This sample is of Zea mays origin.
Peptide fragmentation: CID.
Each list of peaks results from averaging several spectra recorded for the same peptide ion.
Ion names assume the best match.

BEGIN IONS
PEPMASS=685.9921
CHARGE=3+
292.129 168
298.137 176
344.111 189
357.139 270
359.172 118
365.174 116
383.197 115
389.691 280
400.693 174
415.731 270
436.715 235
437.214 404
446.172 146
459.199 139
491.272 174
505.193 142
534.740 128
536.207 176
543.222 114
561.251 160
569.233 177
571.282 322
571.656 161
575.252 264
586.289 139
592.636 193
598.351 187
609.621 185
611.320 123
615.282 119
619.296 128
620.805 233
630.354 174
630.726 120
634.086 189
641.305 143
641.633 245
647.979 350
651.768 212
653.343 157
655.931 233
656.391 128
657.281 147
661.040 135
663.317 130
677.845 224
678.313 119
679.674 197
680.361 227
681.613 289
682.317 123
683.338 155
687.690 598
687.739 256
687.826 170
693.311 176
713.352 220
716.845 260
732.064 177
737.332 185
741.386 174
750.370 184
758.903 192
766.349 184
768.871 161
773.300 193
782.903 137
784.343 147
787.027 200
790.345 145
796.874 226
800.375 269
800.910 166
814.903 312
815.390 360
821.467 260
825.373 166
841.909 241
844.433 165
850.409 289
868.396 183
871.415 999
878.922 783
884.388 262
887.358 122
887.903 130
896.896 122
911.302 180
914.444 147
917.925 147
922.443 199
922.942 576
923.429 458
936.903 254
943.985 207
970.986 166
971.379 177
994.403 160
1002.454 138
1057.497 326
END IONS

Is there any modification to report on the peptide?
No, none to report.

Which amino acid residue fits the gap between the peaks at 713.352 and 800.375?
A difference of 87.023 is observed; it matches serine (S), residue mass 87.032.

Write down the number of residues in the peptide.
Residues: 19.

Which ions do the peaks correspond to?
713.352: y6; 800.375: y7 +S; 400.693: y7(2+); 871.415: y8 +A; 1057.497: y9 +W; 750.370: y13(2+); 814.903: y14(2+) +E; 850.409: y15(2+) +A; 878.922: y16(2+) +G; 586.289: y16(3+); 922.443: y17(2+) +S; 970.986: y18(2+) +P; 357.139: b4; 784.343: b15(2+); 741.386: y13-18(2+); 841.909: y15-17(2+); 459.199: internal ETLD

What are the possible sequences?
DPSGAETLDLWASSHVNEK
Est. probability: 99%
Next best: none close